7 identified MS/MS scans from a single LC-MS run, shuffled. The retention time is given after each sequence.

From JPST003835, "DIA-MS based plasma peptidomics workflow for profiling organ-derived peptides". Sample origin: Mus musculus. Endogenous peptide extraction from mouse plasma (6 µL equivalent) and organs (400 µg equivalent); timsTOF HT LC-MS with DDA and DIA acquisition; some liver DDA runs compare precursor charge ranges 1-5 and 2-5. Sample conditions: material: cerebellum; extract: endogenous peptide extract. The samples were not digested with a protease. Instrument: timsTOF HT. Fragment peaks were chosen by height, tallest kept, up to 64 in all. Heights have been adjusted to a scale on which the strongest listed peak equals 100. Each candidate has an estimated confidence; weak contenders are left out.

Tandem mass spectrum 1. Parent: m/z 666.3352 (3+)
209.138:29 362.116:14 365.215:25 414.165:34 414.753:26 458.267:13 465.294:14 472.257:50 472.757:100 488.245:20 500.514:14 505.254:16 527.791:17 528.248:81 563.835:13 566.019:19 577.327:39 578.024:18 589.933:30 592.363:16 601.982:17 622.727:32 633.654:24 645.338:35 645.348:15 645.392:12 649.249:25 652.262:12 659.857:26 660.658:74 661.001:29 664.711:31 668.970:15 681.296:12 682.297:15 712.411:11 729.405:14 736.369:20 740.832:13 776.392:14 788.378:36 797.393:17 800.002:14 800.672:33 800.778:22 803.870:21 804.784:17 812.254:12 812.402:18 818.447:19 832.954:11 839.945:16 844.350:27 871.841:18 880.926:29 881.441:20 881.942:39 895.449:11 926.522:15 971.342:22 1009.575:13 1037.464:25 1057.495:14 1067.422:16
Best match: HVHNKLVDPLYSM[+15.9949]KEGN
How sure: firm
Fragment annotation: y6 (681.30), y7 (844.35), y14²⁺ (812.40), y15²⁺ (880.93), b4 (488.25), b6 (729.41), b6²⁺ (365.22), b7²⁺ (414.75), b8²⁺ (472.26), b10²⁺ (577.33), b14²⁺ (839.95), y7-NH3²⁺ (414.17), y9-NH3 (1037.46), b15-H2O²⁺ (895.45), a2 (209.14), precursor-NH3³⁺ (660.66), PLYSM[+15.9949]K internal (736.37)
tR = 14.3 min

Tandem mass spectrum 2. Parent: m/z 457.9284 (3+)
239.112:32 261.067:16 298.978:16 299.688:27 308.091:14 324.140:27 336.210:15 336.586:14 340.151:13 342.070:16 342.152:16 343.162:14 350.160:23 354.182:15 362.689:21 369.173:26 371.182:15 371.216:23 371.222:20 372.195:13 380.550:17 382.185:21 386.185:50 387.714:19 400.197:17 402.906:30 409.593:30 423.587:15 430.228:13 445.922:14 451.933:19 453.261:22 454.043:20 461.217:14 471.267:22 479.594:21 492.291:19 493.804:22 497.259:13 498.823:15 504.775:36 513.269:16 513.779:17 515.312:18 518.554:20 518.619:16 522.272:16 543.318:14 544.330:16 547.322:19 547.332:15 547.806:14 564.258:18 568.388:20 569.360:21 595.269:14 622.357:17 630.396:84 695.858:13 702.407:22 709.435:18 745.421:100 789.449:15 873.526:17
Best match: HTFIKDGARILT
How sure: firm
Fragment annotation: y6 (630.40), y7 (745.42), y8 (873.53), y9²⁺ (493.80), b2 (239.11), b3 (386.19), b9²⁺ (513.78), b6-H2O²⁺ (362.69), b9-H2O²⁺ (504.78), precursor-H2O³⁺ (451.93), DGAR internal (400.20)
tR = 18.4 min

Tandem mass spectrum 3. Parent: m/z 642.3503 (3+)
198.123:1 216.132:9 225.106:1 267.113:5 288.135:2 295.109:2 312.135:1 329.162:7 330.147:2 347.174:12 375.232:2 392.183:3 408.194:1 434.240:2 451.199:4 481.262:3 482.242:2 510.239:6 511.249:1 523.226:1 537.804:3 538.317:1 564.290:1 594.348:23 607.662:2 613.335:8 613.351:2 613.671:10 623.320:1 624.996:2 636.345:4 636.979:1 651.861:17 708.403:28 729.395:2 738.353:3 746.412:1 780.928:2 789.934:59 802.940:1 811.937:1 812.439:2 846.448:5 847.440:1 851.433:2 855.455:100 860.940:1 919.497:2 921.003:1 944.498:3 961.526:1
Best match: SKMYLDLLSQSQRRLS
How sure: firm
Fragment annotation: y3 (375.23), y8 (961.53), y8²⁺ (481.26), y9²⁺ (537.80), y10²⁺ (594.35), y11²⁺ (651.86), y12²⁺ (708.40), y13²⁺ (789.93), y14²⁺ (855.46), y15²⁺ (919.50), y15³⁺ (613.34), b2 (216.13), b3 (347.17), b4 (510.24), b5 (623.32), b6 (738.35), b7 (851.43), y6-NH3 (729.40), y8-NH3 (944.50), y13-H2O²⁺ (780.93), y14-H2O²⁺ (846.45), b2-H2O (198.12), b3-H2O (329.16), b3-NH3 (330.15), a4 (482.24), precursor-H2O³⁺ (636.35), MY internal (295.11), YLD internal (392.18), MYL internal (408.19), MYLD internal (523.23), y15³⁺ iso1 (613.67)
tR = 28.4 min

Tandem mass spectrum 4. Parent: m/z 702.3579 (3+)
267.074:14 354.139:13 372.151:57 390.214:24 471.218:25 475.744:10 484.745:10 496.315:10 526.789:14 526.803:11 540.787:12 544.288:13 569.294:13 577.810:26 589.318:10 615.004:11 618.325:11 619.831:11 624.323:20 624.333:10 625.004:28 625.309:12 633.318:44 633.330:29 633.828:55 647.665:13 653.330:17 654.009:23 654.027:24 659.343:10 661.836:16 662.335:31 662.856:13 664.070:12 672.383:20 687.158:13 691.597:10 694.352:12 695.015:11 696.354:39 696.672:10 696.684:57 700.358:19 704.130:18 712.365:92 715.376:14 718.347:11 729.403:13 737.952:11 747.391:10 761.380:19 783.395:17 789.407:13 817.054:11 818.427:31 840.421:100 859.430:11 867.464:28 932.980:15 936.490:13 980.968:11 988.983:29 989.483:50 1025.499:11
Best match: KNFGPKGFGFGQGAGALVHSE
How sure: firm
Fragment annotation: y3 (372.15), y4 (471.22), y7 (712.37), y8 (783.40), y9 (840.42), y10²⁺ (484.75), y11 (1025.50), y20²⁺ (988.98), b3 (390.21), b5 (544.29), b6 (672.38), b7 (729.40), b10²⁺ (540.79), b11²⁺ (569.29), b12²⁺ (633.33), b13²⁺ (661.84), b16²⁺ (761.38), b18²⁺ (867.46), y3-H2O (354.14), y7-H2O (694.35), y10-H2O²⁺ (475.74), b12-H2O²⁺ (624.32), b13-NH3²⁺ (653.33), precursor-H2O³⁺ (696.35), precursor-NH3³⁺ (696.68), y20²⁺ iso1 (989.48)
tR = 26.2 min

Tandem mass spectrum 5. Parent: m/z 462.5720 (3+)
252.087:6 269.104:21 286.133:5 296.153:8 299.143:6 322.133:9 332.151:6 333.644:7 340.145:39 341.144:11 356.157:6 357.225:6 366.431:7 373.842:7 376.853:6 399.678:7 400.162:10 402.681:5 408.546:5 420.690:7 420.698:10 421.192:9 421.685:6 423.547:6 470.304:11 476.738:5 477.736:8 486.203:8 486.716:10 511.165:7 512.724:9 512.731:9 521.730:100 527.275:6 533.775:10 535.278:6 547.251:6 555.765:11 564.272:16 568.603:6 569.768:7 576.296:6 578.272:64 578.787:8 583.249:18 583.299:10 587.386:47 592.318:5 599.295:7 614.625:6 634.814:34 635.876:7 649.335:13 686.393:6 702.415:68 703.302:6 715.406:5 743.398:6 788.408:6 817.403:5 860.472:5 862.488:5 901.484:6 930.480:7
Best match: AMHWGTDSRLLV
How sure: firm
Fragment annotation: y5 (587.39), y6 (702.42), y8 (860.47), y10²⁺ (592.32), b3 (340.15), b5 (583.25), b7²⁺ (400.16), b9²⁺ (521.73), b10²⁺ (578.27), b11²⁺ (634.81), b3-H2O (322.13), b6-H2O²⁺ (333.64), b9-H2O²⁺ (512.72), b10-NH3²⁺ (569.77), MH internal (269.10), SRL internal (357.23)
tR = 29.6 min

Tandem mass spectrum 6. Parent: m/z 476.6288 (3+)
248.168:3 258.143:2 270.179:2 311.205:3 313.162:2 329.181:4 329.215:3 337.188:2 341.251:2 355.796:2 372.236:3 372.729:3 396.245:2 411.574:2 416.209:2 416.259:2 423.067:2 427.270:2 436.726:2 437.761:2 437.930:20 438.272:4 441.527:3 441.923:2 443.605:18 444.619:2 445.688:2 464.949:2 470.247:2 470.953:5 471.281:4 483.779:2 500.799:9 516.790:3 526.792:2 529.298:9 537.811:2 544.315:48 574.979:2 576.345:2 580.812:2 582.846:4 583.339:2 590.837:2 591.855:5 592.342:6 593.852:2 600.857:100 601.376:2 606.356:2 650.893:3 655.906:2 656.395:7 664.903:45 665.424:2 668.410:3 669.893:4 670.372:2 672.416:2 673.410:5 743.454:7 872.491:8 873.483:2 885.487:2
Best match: VKLSKEAKQRLQ
How sure: firm
Fragment annotation: y3 (416.26), y4 (544.32), y5 (672.42), y6 (743.45), y6²⁺ (372.24), y7 (872.49), y8²⁺ (500.80), y10²⁺ (600.86), y11²⁺ (664.90), y11³⁺ (443.61), b3 (341.25), y10-H2O²⁺ (591.86), y10-NH3²⁺ (592.34), y11-H2O²⁺ (655.91), y11-NH3²⁺ (656.40), b5-NH3²⁺ (270.18), b6-NH3 (668.41), b10-NH3²⁺ (576.35), precursor-NH3³⁺ (470.95), KE internal (258.14), KEA internal (329.18)
tR = 6.1 min

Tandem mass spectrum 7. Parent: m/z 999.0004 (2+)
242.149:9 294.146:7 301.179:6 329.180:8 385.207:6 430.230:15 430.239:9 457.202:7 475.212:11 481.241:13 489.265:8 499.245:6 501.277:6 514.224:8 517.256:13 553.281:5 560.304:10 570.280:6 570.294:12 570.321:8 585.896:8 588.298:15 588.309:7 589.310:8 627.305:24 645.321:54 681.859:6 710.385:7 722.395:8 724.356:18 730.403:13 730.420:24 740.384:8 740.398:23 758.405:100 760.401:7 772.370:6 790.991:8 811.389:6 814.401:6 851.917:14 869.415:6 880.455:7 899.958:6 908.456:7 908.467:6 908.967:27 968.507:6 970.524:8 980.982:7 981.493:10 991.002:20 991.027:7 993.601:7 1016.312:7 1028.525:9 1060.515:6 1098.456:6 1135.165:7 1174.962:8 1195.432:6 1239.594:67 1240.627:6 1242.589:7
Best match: AGISTSAGIPDFRSPSTGLY
How sure: firm
Fragment annotation: y7 (724.36), y8 (880.46), y11 (1239.59), b3 (242.15), b4 (329.18), b5 (430.23), b6 (517.26), b7 (588.30), b8 (645.32), b9 (758.41), b18²⁺ (851.92), b19²⁺ (908.47), y17-H2O²⁺ (869.42), b6-H2O (499.25), b7-H2O (570.29), b8-H2O (627.31), b9-H2O (740.40), b17-H2O²⁺ (814.40), b19-NH3²⁺ (899.96), a6 (489.27), a7 (560.30)
tR = 36.1 min